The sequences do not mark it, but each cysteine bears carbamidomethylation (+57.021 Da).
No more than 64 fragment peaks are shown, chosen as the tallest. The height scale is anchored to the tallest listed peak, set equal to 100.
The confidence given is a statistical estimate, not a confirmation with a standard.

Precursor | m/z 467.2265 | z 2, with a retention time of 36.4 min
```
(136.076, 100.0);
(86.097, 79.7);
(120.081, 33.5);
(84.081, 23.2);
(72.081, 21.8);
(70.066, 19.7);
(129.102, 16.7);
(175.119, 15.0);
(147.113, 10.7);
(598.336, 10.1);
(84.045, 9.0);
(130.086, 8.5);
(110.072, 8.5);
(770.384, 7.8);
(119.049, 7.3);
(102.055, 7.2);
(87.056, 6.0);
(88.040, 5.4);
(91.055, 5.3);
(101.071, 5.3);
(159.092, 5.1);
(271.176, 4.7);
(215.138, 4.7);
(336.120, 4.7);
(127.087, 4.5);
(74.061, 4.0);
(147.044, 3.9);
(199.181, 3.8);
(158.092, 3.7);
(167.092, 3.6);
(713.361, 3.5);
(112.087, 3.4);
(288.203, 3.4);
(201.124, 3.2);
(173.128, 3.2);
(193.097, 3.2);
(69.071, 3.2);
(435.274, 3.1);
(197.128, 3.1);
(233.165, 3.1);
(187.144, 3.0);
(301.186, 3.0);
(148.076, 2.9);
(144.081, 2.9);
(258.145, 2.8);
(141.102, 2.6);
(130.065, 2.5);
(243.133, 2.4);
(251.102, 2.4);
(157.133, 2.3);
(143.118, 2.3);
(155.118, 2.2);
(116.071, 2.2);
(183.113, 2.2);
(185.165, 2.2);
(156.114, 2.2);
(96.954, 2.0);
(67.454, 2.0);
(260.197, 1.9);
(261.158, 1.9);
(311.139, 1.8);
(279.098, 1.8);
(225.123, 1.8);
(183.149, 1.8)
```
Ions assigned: {"y1": 175.119, "y2": 288.203, "y3": 435.274, "y4": 598.336, "y5": 713.361, "y6": 770.384, "b3": 336.120, "y1-17": 158.092, "y2-17": 271.176, "a2": 193.097, "internal FL-28": 233.165, "internal DY-28": 251.102, "internal FL": 261.158, "internal DY": 279.098, "internal YF": 311.139, "L/I immonium": 86.097, "D immonium": 88.040, "R-17 immonium": 112.087, "F immonium": 120.081, "Y immonium": 136.076}
Peptide: YGDYFLR
Reliability: 0.99
Next best: n/a
Matched intensity: 55%
Neutral mass: 932.438 Da
Order not fixed by the main ion series: none

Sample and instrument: The peptides result from digestion with trypsin. Fragmentation technique: HCD.